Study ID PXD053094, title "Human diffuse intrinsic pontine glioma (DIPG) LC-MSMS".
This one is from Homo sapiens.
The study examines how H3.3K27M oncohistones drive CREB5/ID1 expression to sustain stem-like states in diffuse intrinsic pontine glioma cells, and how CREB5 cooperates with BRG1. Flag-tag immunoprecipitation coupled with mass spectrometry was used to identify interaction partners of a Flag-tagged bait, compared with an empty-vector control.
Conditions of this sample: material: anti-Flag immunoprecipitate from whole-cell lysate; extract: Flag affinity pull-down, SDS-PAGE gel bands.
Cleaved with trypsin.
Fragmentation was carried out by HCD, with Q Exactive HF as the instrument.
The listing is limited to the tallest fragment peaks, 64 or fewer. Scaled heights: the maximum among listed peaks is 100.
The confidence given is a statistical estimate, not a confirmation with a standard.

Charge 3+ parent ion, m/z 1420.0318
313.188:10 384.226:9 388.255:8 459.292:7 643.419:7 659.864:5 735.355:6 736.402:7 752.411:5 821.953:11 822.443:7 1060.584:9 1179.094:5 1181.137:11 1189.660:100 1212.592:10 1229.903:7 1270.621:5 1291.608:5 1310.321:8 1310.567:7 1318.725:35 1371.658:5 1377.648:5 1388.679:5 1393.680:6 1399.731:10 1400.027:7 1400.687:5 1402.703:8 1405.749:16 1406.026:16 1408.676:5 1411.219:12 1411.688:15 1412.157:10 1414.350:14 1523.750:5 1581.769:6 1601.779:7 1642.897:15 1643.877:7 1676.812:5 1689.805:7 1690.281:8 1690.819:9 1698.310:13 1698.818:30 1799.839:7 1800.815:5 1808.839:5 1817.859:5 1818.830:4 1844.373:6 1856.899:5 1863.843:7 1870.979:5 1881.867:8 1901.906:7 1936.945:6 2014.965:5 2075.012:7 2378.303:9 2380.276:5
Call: AIQAYGMKPHDIFEANDLFENGNMTQVQTTLVALAGLAK with a potassium ion in place of a proton (+37.956 Da); the site is not settled
How sure: 0.40
Observed mass: 4257.074 Da
Explained peaks:
  388.26 y4
  459.29 y5
  643.42 y7
  1179.09 y22++
  1393.68 y26++
  1523.75 y28++
  1698.31 y31++
  313.19 b3
  384.23 b4
  735.36 b7
  1212.59 b11
  1601.78 b14
  1901.91 b17
  2014.97 b18
  1689.81 y31-NH3++
  1799.84 b32-NH3++
  1414.35 p-NH3+++
  1698.82 y31++ iso1